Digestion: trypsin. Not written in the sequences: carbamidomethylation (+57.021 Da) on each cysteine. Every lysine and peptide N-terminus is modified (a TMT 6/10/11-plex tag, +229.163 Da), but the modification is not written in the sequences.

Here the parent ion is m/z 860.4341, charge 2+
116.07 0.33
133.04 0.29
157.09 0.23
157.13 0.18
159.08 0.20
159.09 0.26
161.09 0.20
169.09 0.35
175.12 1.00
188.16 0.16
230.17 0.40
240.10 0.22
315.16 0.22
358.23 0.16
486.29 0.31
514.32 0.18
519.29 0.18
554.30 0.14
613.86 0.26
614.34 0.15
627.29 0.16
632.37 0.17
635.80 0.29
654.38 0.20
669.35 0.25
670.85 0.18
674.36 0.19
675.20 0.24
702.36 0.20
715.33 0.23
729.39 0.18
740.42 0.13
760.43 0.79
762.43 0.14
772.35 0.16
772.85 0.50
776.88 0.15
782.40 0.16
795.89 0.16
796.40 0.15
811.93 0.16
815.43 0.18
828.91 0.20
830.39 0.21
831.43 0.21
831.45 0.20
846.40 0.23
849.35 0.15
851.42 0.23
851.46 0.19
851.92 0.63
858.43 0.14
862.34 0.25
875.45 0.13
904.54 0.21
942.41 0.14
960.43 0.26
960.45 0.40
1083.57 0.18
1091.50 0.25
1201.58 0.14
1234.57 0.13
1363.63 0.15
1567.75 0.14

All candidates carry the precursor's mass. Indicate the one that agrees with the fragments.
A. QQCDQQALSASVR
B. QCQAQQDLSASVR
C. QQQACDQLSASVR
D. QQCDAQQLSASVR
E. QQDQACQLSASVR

Choice C, QQQACDQLSASVR.

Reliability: confident
Annotation: 175.12 is y1, 760.43 is y7, 851.92 is precursor-17^2+, 960.45 is b6, 486.29 is b2, 133.04 is immonium C(cam), 851.42 is precursor-18^2+, 519.29 is y5, 632.37 is y6, 358.23 is b1, 614.34 is b3, 858.43 is y8-17, 1201.58 is b8, 875.45 is y8, 1234.57 is y11